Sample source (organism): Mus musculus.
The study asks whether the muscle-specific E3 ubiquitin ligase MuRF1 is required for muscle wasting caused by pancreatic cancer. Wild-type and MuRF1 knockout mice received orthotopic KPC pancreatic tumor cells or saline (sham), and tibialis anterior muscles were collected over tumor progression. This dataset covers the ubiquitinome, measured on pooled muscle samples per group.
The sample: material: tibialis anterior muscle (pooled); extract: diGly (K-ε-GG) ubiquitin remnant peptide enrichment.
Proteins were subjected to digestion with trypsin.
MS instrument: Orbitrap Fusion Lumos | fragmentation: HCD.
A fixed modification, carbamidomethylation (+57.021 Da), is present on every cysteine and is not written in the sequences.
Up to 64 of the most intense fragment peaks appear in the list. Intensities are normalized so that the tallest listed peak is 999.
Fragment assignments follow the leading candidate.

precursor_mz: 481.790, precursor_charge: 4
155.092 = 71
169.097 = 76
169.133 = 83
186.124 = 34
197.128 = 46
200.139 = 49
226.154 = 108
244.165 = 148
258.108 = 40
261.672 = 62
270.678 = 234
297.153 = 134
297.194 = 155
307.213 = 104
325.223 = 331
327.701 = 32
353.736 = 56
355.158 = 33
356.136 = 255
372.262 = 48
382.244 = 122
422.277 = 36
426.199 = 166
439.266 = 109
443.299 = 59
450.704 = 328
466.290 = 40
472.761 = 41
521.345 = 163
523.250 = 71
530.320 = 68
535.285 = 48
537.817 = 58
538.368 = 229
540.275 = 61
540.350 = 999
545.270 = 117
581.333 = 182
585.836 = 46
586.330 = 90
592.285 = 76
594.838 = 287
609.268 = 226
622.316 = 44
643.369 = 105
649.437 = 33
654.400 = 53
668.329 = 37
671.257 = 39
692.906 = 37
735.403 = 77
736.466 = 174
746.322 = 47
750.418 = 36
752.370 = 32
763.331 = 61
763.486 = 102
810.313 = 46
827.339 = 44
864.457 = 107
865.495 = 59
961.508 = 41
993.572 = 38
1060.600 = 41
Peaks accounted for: int PA (169.097); int PV-CO (169.133); int PV (197.128); int AK (200.139); b2 (226.154); y2 (244.165); int QE (258.108); y5(2+) (270.678); int PAK (297.194); b3-H2O (307.213); b3 (325.223); int QEP (355.158); y3 (372.262); b6(2+) (382.244); b4 (422.277); int PAQE (426.199); int PVK[+114.0429] (439.266); y4 (443.299); b8(2+) (466.290); b5 (521.345); int PAQEP (523.250); b9(2+) (530.320); y5 (540.350); y11(2+) (581.333); b10-H2O(2+) (585.836); b10-NH3(2+) (586.330); b10(2+) (594.838); int PAQEPV (622.316); b11(2+) (643.369); b12(2+) (692.906); y7 (736.466); b6 (763.486); y9 (993.572)
Shortlist:
- KPVPVK[+114.0429]PAQEPVPAKPK, 98%
PTMs: a diglycine remnant of ubiquitin on K6
Theoretical neutral mass: 1923.1306 Da
Share of listed intensity explained: 63%
Cleavages seen: 13 of 16
Species: Mus musculus